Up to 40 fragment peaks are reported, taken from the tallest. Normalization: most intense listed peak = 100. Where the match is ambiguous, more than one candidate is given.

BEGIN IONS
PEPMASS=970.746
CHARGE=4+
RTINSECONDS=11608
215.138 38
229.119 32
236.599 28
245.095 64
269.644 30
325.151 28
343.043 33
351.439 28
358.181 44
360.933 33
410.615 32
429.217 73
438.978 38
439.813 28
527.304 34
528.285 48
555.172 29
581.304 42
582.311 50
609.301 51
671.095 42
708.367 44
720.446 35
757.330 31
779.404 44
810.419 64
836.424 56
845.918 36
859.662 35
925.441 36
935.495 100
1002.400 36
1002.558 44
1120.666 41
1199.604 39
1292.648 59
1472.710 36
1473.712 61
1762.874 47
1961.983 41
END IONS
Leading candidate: ISDHGVVAGVIDEVPM[Oxidation]LAVLSAFASGEFELHNAAELR - fairly confident
Mods: oxidation on M16; Calculated monoisotopic mass: 3878.9513 Da; Cleavages seen: 12 of 36; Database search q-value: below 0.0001; From protein: 3-phosphoshikimate 1-carboxyvinyltransferase (aroA, Q8KB71); Species: Chlorobaculum tepidum; Neutral mass: 3878.955 Da
Annotated peaks: int. PM[Oxidation]L 358.181; int. PM[Oxidation]LA 429.217; int. PM[Oxidation]LAV 528.285; a6 581.304; b12(2+) 582.311; b6 609.301; b7 708.367; b8 779.404; y7 810.419; b9 836.424; y15(2+) 845.918; b10 935.495; y10 1199.604; b13 1292.648; y13 1472.710; y13 isotope 1473.712; y18 1961.983

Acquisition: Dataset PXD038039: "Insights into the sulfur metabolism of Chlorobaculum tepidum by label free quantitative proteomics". Biological source: Chlorobaculum tepidum TLS. The sample: material: whole cell lysate; time: 40 hours post incubation. The protease used was trypsin. How were the ions fragmented? By HCD.